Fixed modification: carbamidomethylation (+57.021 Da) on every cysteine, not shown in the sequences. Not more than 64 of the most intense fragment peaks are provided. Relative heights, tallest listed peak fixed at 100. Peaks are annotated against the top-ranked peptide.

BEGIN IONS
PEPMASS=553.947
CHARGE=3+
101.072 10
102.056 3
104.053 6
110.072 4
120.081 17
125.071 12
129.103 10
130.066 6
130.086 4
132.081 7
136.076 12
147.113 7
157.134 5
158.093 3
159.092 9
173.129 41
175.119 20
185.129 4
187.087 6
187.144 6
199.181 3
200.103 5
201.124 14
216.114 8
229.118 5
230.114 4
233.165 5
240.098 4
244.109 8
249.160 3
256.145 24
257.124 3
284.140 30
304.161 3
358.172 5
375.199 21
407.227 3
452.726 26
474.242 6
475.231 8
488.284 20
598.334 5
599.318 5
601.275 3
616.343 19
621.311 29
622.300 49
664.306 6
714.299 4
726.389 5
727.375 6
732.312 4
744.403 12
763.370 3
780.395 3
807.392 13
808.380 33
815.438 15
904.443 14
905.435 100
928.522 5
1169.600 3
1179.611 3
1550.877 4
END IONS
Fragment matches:
  175.119 y1
  304.161 y2
  375.199 y3
  488.284 y4
  616.343 y5
  744.403 y6
  815.438 y7
  928.522 y8
  244.109 b2
  601.275 b5
  732.312 b6
  158.093 y1-NH3
  358.172 y3-NH3
  598.334 y5-H2O
  599.318 y5-NH3
  726.389 y6-H2O
  727.375 y6-NH3
  1169.600 y10-H2O
  714.299 b6-H2O
  216.114 a2
  101.072 Imm-Q
  102.056 Imm-E
  104.053 Imm-M
  159.092 Imm-W
Top hit: GWTQQMLAQQIAER [0.99]
Intensity explained: 27% | Bond coverage: 10 of 13 | Source protein: HTH cro/C1-type domain-containing protein (Tb10.61.1840, Q388C5) | Residues: 99-112 | Protein's organism: Trypanosoma brucei | Precursor neutral mass: 1658.819 Da | Residues the ladder does not order: G1-W2, T3-Q5

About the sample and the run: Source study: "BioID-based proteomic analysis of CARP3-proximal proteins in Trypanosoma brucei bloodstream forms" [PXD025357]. organism=Trypanosoma brucei. Sample details: material: cells; time: bloodstream form. The digesting enzyme was trypsin. Instrument for these spectra: Q Exactive. Where isotope peaks gave a fragment's charge, it was converted to its singly charged m/z.